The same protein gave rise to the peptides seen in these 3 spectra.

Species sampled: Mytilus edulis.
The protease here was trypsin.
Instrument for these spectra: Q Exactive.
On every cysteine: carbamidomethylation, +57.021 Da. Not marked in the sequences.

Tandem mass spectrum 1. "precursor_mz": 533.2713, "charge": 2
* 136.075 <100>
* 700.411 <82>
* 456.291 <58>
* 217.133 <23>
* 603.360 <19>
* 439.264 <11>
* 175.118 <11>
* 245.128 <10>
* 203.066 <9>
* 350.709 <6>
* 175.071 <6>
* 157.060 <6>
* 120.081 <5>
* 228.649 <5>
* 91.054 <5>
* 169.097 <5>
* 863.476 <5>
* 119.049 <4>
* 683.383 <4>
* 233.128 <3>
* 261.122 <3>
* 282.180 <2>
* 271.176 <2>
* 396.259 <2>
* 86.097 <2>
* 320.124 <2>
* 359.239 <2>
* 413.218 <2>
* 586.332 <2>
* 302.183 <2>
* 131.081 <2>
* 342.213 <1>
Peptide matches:
#1 SDYPFPALR (prob. 0.99)
Peak identities: L/I immonium = 86.097, F immonium = 120.081, Y immonium = 136.075, int. PA = 169.097, a2 = 175.071, y1 = 175.118, b2 = 203.066, int. PF-CO = 217.133, y4++ = 228.649, int. YP-CO = 233.128, int. PF = 245.128, int. YP = 261.122, y2-NH3 = 271.176, int. PAL = 282.180, y5++ = 302.183, y3-NH3 = 342.213, y6++ = 350.709, y3 = 359.239, int. PFPA = 413.218, y4-NH3 = 439.264, y4 = 456.291, y5-NH3 = 586.332, y5 = 603.360, y6-NH3 = 683.383, y6 = 700.411, y7 = 863.476

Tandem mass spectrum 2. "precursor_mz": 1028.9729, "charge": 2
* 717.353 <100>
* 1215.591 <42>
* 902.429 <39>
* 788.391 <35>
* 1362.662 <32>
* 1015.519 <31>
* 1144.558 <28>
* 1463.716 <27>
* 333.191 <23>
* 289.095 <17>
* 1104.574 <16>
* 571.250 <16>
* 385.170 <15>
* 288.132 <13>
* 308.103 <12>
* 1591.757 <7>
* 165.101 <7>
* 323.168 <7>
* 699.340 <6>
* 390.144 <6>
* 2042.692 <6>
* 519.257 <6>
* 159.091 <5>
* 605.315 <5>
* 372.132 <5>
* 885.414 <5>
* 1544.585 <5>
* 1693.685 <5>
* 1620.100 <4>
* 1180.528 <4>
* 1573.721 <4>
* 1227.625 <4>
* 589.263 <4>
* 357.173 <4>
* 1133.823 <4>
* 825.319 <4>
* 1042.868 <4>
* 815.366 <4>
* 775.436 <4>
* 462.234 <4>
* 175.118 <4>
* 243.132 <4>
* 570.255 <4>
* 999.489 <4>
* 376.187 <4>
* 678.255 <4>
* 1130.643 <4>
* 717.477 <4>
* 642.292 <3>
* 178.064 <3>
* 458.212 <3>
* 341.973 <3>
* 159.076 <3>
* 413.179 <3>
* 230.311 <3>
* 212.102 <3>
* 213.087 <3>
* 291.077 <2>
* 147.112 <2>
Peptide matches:
#1 ASFCQTFAEINAPTGEWK (prob. 0.99)
Peak identities: y1 = 147.112, b2 = 159.076, W immonium = 159.091, int. EI = 243.132, b3-H2O = 288.132, int. CQ = 289.095, int. FC = 308.103, y2 = 333.191, int. EIN = 357.173, int. CQT-H2O = 372.132, int. PTGE = 385.170, int. CQT = 390.144, y3 = 462.234, y4 = 519.257, int. PTGEW = 571.250, b6-NH3 = 678.255, y6-H2O = 699.340, y6 = 717.353, y7 = 788.391, b7-NH3 = 825.319, y8-NH3 = 885.414, y8 = 902.429, y9 = 1015.519, y10 = 1144.558, y11 = 1215.591, y12 = 1362.662, y13 = 1463.716, y14 = 1591.757

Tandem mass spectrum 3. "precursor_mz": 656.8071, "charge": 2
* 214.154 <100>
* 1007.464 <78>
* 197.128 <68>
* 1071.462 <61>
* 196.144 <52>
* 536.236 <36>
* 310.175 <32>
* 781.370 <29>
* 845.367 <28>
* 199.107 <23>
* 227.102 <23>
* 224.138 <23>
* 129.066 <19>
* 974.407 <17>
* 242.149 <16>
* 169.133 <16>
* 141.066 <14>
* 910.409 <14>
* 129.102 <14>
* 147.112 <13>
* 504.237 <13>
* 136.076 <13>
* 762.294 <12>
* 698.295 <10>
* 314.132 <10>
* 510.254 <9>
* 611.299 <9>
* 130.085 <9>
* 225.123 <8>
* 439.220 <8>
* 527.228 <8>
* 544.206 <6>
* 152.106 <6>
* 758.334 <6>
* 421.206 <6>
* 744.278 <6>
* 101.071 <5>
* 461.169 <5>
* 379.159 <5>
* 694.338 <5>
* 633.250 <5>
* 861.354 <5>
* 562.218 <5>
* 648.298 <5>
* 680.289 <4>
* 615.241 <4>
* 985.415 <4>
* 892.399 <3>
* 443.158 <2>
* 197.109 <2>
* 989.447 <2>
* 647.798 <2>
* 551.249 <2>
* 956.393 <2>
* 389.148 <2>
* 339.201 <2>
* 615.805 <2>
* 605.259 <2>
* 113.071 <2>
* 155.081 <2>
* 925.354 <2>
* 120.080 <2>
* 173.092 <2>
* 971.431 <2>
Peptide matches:
#1 QLPESM(ox)TAEYK (prob. 0.99)
Peak identities: a1 = 101.071, y1-H2O = 129.102, y1-NH3 = 130.085, Y immonium = 136.076, y1 = 147.112, int. TA-H2O = 155.081, int. TA = 173.092, int. PE-CO = 199.107, a2 = 214.154, b2-H2O = 224.138, b2-NH3 = 225.123, int. PE = 227.102, b2 = 242.149, y2 = 310.175, int. PES = 314.132, b3 = 339.201, y3-H2O = 421.206, y3 = 439.220, int. PESM(ox) = 461.169, y9-CH4SO++ = 504.237, y4 = 510.254, y9-H2O++ = 527.228, y9++ = 536.236, int. PESM(ox)T = 562.218, y5 = 611.299, int. PESM(ox)TA = 633.250, prec-H2O++ = 647.798, prec-NH3++ = 648.298, y6-CH4SO = 694.338, y6 = 758.334, y7-CH4SO = 781.370, y7 = 845.367, y8-CH4SO = 910.409, y8-H2O = 956.393, y8 = 974.407, y9-CH4SO = 1007.464, y9 = 1071.462

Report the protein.
Uncharacterized protein (MEDL_11222, A0A8S3QT49).

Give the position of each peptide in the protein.
SDYPFPALR (454-462), ASFCQTFAEINAPTGEWK (495-512), QLPESMTAEYK (540-550).

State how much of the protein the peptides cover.
38 of the 1413 residues, or 3%.